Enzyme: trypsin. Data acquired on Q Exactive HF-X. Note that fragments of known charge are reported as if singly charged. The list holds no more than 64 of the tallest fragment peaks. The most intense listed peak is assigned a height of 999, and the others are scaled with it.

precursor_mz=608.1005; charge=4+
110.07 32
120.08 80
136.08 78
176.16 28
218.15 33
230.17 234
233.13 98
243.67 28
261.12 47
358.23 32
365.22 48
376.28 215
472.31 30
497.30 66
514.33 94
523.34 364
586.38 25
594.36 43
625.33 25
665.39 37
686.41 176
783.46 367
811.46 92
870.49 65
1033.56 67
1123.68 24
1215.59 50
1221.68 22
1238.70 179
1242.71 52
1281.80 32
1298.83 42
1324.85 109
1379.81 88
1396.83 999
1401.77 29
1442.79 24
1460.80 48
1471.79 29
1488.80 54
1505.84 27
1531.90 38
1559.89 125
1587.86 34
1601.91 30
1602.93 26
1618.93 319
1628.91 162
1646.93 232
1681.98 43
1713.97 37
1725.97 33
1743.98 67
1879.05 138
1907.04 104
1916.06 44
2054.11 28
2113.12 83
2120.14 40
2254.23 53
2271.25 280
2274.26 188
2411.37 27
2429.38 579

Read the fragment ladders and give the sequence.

For precursor m/z 608.1005 and charge 4+: neutral mass 2428.373 Da.

y ions in order from the C-terminus, measured from water plus a proton (19.018):
y1 376.28: +357.26 = K(+229.16)
y2 523.34: +147.06 = F
y3 686.41: +163.07 = Y
y4 783.46: +97.05 = P
y5 870.49: +87.03 = S
y6 1033.56: +163.07 = Y
y8 1505.84: +472.28 = a gap that fits D + K(+229.16) (order open)
y9 1618.93: +113.09 = L/I
y? 1916.06: +297.13 = a gap that this step does not resolve
Intact peptide (MH+) less the final y ion: 513.32 = a gap that fits Q + R, after taking off the terminal +229.16 (order open)

b series, N-terminal residue first, counted from a proton (1.007):
b1 358.23: +357.22 = Q with the terminal +229.16
b2 514.33: +156.10 = R
b? 811.46: +297.13 = a gap that this step does not resolve
b? 1281.80: +470.34 = a gap that fits K(+229.16) + L/I (order open)
b? 1396.83: +115.03 = D
b? 1559.89: +163.06 = Y
b? 1646.93: +87.04 = S
b? 1743.98: +97.05 = P
b? 1907.04: +163.06 = Y
b? 2054.11: +147.07 = F
Whole peptide (MH+, less water) minus the last b ion: 357.26 = K(+229.16)

b 1281.80 plus y 1505.84 differs from the neutral mass plus two protons by 357.25 = K(+229.16)

So far the sequence reads [+229.1629]-QR[297.13]LK[+229.1629]DYSPYFK[+229.1629], with masses in place of the unread parts. L stands for leucine or isoleucine, which have the same mass.

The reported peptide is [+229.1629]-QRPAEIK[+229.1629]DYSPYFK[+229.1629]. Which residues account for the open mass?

PAE accounts for the 297.13 gap (calc. 297.132).
The whole peptide comes to 2428.372 Da, against 2428.373 measured.

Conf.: 99%
Ions assigned:
120.08: imm. F
136.08: imm. Y
230.17: whole tag
233.13: int PY-CO
261.12: int PY
358.23: b1
376.28: y1
497.30: b2-NH3
514.33: b2
523.34: y2
586.38: int IK[+229.1629]D
594.36: b3-NH3
665.39: b4-NH3
686.41: y3
783.46: y4
811.46: b5
870.49: y5
1033.56: y6
1281.80: b7
1379.81: b8-NH3
1396.83: b8
1505.84: y8
1531.90: a9
1559.89: b9
1601.91: y9-NH3
1618.93: y9
1628.91: b10-H2O
1646.93: b10
1725.97: b11-H2O
1743.98: b11
1879.05: a12
1907.04: b12
1916.06: y12
2054.11: b13
2429.38: parent